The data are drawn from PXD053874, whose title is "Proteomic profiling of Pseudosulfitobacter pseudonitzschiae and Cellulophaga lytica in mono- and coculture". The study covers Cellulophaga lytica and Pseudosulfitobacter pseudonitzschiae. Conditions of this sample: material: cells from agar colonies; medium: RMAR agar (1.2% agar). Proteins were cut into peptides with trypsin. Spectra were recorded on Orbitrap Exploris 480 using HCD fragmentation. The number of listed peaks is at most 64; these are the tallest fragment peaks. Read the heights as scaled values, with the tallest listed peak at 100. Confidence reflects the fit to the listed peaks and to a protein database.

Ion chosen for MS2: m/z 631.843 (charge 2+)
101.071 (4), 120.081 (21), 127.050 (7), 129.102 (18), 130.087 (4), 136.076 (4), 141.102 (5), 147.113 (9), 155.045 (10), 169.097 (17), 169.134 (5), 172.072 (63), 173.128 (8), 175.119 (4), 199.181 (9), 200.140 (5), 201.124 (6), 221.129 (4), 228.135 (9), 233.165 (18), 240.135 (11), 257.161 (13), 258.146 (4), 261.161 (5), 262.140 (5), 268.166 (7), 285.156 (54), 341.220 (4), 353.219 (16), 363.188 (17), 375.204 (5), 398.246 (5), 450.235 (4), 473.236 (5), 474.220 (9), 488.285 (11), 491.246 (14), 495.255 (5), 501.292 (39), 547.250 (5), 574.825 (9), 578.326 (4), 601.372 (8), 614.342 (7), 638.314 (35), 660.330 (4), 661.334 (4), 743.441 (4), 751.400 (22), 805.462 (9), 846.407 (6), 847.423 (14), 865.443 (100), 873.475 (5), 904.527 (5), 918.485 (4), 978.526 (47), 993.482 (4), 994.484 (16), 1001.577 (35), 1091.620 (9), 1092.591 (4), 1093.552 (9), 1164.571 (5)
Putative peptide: GNLINLFQTDK, 0.99
PTMs: none | Elemental formula: C56H91N15O18 | Monoisotopic mass: 1261.6667 Da | Matched intensity: 62% | Backbone bonds with an ion: 9 of 10 | Protein: Tryptophan--tRNA ligase (Celly_1422, F0RHY5) | Location: 198-208 | Neutral mass: 1261.671 Da
Peak annotations: 865.443 y7; 172.072 b2; 285.156 b3; 978.526 y8; 638.314 y5; 751.400 y6; 120.081 F immonium; 233.165 int(LF-CO); 129.102 y1-H2O; 363.188 y3; 491.246 y4; 257.161 a3; 488.285 int(INLF); 155.045 b2-NH3; 147.113 y1; 1091.620 y9; 474.220 y4-NH3; 228.135 int(NL); 200.140 int(NL-CO); 261.161 int(LF); 473.236 y4-H2O; 262.140 y2; 495.255 b5-NH3; 375.204 int(NLF); 341.220 int(NLI); 130.087 y1-NH3; 101.071 Q immonium